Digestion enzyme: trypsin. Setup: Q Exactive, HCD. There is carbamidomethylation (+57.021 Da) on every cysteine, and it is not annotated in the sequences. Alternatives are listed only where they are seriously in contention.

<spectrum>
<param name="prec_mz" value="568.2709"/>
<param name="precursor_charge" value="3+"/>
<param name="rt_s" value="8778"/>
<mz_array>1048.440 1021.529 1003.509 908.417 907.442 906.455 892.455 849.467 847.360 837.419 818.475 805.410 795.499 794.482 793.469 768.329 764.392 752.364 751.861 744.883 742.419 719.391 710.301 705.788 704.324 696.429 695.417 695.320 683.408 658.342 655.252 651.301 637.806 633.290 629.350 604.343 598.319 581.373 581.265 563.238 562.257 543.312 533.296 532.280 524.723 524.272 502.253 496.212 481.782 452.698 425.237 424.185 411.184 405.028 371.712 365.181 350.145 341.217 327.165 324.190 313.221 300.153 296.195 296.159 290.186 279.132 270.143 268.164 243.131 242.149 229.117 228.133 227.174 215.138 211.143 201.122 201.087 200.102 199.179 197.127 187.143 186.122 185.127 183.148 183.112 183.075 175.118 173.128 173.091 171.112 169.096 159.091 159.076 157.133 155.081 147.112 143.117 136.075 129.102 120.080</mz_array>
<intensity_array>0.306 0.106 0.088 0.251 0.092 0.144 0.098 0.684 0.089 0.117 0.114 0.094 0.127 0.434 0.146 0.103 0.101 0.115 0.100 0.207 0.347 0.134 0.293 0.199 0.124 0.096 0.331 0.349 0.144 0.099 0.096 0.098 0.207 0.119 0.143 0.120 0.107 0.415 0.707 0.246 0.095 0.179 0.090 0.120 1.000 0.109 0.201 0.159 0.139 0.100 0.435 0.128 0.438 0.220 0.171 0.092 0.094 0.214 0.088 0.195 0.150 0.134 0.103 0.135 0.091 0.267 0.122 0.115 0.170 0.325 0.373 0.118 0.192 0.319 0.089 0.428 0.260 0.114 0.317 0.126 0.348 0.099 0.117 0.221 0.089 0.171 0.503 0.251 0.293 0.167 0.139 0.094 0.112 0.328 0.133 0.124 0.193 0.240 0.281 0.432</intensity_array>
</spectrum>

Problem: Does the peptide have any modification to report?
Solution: None.

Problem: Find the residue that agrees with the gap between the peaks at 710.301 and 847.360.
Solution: The step is 137.059; histidine (H) has residue mass 137.059 and matches it.

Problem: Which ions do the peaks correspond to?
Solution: 175.118 = y1+ | 563.238 = y5+ | 710.301 = y6+ | 847.360 = y7+ | 424.185 = y7++ | 452.698 = y8++ | 496.212 = y9++ | 1048.440 = y10+ | 524.723 = y10++ | 581.265 = y11++ | 637.806 = y12++ | 695.320 = y13++ | 751.861 = y14++ | 201.087 = b2+ | 183.075 = b2-H2O+ | 296.159 = b3-H2O+ | 411.184 = b4-H2O+ | 524.272 = b5-H2O+ | 173.091 = a2+ | 300.153 = internal-AID | 120.080 = imm F | 752.364 = y14++ iso1

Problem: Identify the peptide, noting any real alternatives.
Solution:
1. EAIDLIGSGHFSEGDR: 99%

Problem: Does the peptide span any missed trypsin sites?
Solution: There are none.

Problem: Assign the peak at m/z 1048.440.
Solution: For m/z 1048.440, the assignment is y10+: the last 10 residues (GSGHFSEGDR), charge 1+.

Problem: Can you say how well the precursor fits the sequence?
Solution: The expected m/z is 568.2726, making the error -2.9 ppm.